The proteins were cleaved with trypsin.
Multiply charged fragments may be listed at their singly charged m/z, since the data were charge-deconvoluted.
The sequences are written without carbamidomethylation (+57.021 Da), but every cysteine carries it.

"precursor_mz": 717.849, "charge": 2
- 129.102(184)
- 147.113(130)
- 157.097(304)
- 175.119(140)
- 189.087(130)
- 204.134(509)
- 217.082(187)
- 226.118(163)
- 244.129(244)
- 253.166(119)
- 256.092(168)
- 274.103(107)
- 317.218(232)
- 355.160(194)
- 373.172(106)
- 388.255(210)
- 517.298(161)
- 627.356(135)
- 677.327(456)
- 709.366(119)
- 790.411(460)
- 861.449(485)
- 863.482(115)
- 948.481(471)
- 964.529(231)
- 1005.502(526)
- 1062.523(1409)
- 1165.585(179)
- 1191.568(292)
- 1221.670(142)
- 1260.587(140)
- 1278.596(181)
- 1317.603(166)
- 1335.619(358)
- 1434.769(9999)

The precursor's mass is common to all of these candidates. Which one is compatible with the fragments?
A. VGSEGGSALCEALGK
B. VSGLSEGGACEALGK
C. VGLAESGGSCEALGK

A
Matched b and y ions stand at 17 for A, 9 for B and 9 for C.

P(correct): 99%
What each peak is: a2 129.102, y1 147.113, b2 157.097, y2 204.134, b3-H2O 226.118, b3 244.129, int. GSE-H2O 256.092, int. GSE 274.103, y3 317.218, b4-H2O 355.160, b4 373.172, y4 388.255, y5 517.298, y6 677.327, y7 790.411, y8 861.449, y9 948.481, y10 1005.502, y11 1062.523, y12 1191.568, y13-H2O 1260.587, y13 1278.596, y14-H2O 1317.603, y14 1335.619